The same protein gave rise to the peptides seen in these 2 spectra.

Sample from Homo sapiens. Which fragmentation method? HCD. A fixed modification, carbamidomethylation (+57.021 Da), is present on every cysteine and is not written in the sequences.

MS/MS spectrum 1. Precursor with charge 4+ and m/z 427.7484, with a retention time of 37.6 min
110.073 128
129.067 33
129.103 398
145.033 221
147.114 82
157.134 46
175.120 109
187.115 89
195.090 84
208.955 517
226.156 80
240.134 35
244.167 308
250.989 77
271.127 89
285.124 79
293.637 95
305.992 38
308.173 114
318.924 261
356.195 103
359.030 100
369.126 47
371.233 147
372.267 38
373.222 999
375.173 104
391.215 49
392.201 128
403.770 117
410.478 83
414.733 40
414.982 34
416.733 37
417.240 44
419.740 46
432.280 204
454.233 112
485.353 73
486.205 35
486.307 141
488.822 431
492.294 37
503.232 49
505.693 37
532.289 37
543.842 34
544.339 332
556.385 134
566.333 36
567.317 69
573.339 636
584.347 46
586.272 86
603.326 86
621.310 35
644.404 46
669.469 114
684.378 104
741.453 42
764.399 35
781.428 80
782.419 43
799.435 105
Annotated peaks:
ion	m/z
y1 +K	147.114
y2 +P	244.167
y3 +K	372.267
y4 +L	485.353
y5 +A	556.385
y6 +L	669.469
y7^2 +H	403.770
y8^2 +G	432.280
y9^2 +L	488.822
b3 +KMD	375.173
b4 +Q	503.232
b14^2	781.428
y1-H2O	129.103
y2-H2O	226.156
y10-NH3^2	544.339
b4-NH3	486.205
b5-H2O	586.272
b5-H2O^2	293.637
int. LGH	308.173
immonium H	110.073
Candidate: KMDQTQLGHLALKPK
ID confidence: 0.99
Runners-up: none found

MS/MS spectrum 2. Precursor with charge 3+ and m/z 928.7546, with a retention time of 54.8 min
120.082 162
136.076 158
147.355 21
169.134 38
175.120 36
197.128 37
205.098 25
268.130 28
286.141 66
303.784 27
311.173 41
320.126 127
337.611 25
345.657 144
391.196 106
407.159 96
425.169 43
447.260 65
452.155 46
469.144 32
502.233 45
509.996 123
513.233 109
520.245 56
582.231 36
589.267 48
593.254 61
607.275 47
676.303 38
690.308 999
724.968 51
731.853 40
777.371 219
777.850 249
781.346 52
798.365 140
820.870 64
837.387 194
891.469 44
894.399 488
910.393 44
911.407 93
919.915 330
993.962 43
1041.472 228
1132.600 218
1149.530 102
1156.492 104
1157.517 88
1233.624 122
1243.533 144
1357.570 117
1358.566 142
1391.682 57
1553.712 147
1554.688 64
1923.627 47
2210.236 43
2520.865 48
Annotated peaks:
ion	m/z
y1 +R	175.120
y3 +SE	391.196
y5 +SD	593.254
y6 +P	690.308
y6^2	345.657
y7 +F	837.387
y8 +G	894.399
y9 +F	1041.472
y10 +D	1156.492
y11 +S	1243.533
y12 +N	1357.570
y14 +PV	1553.712
y15^2 +S	820.870
y17^2 +PT	919.915
b4	425.169
y17-NH3^2	911.407
b3-H2O	320.126
b4-H2O	407.159
b5-H2O	520.245
b6-H2O	607.275
b8-H2O	781.346
int. PV-CO	169.134
int. PV	197.128
int. FG	205.098
int. PTS-H2O	268.130
int. PTS	286.141
int. PVN	311.173
int. PVNSD	513.233
immonium F	120.082
immonium Y	136.076
y12 13C	1358.566
Candidate: SSYSLSSSFPTSPVNSDFGFPSDSER
ID confidence: 0.99
Runners-up: none found

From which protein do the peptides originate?
Circadian-associated transcriptional repressor (CIART, Q8N365).

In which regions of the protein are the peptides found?
SSYSLSSSFPTSPVNSDFGFPSDSER (11-36), KMDQTQLGHLALKPK (231-245).

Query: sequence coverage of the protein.
41 of the 385 residues, or 11%.